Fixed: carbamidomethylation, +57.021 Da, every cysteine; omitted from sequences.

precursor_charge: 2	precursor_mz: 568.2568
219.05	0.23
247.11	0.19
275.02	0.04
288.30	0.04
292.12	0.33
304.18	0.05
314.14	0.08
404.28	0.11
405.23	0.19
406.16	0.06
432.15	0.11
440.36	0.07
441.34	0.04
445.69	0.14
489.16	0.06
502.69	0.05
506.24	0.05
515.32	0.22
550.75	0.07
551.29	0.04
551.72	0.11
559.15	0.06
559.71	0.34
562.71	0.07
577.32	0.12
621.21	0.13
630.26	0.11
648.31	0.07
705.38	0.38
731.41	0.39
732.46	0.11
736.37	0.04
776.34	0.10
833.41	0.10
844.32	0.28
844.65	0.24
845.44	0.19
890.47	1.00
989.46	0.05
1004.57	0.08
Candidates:
  MCITDPEAAK [99%]
Explained intensity: 39% | Bond coverage: 6 of 9 | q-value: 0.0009 | Source protein: PH domain-containing protein (AB1Y20_002775, A0AB34JCS0) | Taxon: Prymnesium parvum | Neutral mass: 1134.499 Da
Annotation:
219.05	0.23 <none>
247.11	0.19 <none>
275.02	0.04 <none>
288.30	0.04 <none>
292.12	0.33 <b2>
304.18	0.05 <none>
314.14	0.08 <none>
404.28	0.11 <none>
405.23	0.19 <b3>
406.16	0.06 <b3 isotope>
432.15	0.11 <none>
440.36	0.07 <none>
441.34	0.04 <none>
445.69	0.14 <none>
489.16	0.06 <none>
502.69	0.05 <y9(2+)>
506.24	0.05 <b4>
515.32	0.22 <y5>
550.75	0.07 <none>
551.29	0.04 <none>
551.72	0.11 <none>
559.15	0.06 <none>
559.71	0.34 <prec-18(2+)>
562.71	0.07 <none>
577.32	0.12 <none>
621.21	0.13 <b5>
630.26	0.11 <y6>
648.31	0.07 <none>
705.38	0.38 <none>
731.41	0.39 <y7>
732.46	0.11 <y7 isotope>
736.37	0.04 <none>
776.34	0.10 <none>
833.41	0.10 <none>
844.32	0.28 <y8>
844.65	0.24 <none>
845.44	0.19 <none>
890.47	1.00 <none>
989.46	0.05 <b9>
1004.57	0.08 <y9>

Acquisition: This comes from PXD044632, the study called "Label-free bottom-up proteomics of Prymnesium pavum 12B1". Organism of origin: Prymnesium parvum. Experimental condition: strain: 12B1; material: lyophilized cell pellet; extract: tryptic peptides (urea/SDS lysate). Proteolysis was carried out with trypsin. Which instrument and fragmentation? Orbitrap Fusion and CID. Low-resolution MS/MS; allow 0.5 m/z on fragment masses.